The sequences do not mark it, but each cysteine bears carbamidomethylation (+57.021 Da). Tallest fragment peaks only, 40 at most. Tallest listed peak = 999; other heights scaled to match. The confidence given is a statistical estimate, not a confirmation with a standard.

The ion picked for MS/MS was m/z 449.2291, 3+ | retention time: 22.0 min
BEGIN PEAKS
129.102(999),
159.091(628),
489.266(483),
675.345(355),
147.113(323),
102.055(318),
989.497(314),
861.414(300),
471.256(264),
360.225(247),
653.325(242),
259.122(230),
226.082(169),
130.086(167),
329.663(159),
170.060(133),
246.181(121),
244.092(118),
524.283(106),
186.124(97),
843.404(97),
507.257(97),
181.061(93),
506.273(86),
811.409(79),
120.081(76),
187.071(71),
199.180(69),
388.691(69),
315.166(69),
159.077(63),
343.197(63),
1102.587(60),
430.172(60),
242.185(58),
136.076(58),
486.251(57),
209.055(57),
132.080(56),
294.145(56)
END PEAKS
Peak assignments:
a1: 102.055
y1-H2O: 129.102
y1-NH3: 130.086
y1: 147.113
GE-CO internal: 159.077
imm W: 159.091
KG internal: 186.124
GE internal: 187.071
b2-H2O: 226.082
LK internal: 242.185
b2: 244.092
y2: 246.181
KGE internal: 315.166
y5-NH3^2+: 329.663
y3-NH3: 343.197
y3: 360.225
WEN internal: 430.172
y4-H2O: 471.256
y8-H2O^2+: 486.251
y4: 489.266
b5-H2O: 524.283
b6-H2O: 653.325
y5: 675.345
y7-H2O: 843.404
y7: 861.414
y8: 989.497
y9: 1102.587
Peptide candidates:
1. ENLKGEWENVK	almost certain
Mods: none | Molecular formula: C59H92N16O20 | Precursor mass error: -1.4 ppm | Cleavages seen: 8 of 10 | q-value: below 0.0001 | Order taken from the database: E1-N2, G5-E6

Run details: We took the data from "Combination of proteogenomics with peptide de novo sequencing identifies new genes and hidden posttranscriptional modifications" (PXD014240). Sampled organism(s): Sordaria macrospora. Recorded for this sample: strain: R19027 (wild type); genotype: wild type; genome: PRJNA391581; material: mycelium; time: 7 days; medium: BMM liquid medium; method: trypsin digestion, pH 8. Digestion protease: trypsin.